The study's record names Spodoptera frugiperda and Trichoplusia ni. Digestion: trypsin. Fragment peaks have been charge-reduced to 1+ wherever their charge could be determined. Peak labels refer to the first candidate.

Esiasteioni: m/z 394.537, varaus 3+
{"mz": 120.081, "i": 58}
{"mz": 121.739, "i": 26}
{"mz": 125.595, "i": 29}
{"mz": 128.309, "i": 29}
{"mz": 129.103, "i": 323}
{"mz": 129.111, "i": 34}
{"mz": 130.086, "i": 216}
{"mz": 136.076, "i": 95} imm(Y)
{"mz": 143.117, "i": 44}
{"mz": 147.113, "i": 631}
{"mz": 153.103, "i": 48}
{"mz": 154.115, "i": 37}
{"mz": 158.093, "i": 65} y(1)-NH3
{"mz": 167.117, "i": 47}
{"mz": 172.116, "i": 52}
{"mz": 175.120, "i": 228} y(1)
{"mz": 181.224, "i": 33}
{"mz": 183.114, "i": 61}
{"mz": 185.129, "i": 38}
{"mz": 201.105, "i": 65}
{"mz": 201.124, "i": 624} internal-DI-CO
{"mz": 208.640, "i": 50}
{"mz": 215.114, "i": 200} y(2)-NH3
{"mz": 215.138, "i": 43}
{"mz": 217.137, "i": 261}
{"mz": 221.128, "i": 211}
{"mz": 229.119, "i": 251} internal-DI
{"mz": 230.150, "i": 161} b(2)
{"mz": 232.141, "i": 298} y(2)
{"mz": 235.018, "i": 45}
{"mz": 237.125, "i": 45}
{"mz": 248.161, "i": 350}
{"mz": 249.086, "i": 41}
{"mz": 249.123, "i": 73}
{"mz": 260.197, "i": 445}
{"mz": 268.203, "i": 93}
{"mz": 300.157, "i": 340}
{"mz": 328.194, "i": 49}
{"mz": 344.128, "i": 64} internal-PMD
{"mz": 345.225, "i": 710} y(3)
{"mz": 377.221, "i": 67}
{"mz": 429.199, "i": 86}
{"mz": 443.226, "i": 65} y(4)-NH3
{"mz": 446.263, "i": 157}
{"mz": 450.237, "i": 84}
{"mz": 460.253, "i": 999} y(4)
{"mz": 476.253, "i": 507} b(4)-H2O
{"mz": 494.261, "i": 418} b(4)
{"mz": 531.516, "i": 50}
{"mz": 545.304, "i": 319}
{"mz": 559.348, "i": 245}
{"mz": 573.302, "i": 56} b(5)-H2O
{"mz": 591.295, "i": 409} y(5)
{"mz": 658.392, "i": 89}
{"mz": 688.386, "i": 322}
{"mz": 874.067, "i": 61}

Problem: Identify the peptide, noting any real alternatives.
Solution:
#1 KTYTPMDIGR [99%]

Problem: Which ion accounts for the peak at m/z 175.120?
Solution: What appears at m/z 175.120 is y(1), namely the last residue (R), charge 1+.

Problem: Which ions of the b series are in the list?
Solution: b2 and b4.

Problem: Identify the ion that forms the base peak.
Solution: The peak at m/z 460.253 is assigned to y(4), which represents the last 4 residues (DIGR), charge 1+.

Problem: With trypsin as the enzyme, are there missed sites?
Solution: The enzyme failed to cut after K1, giving a count of 1.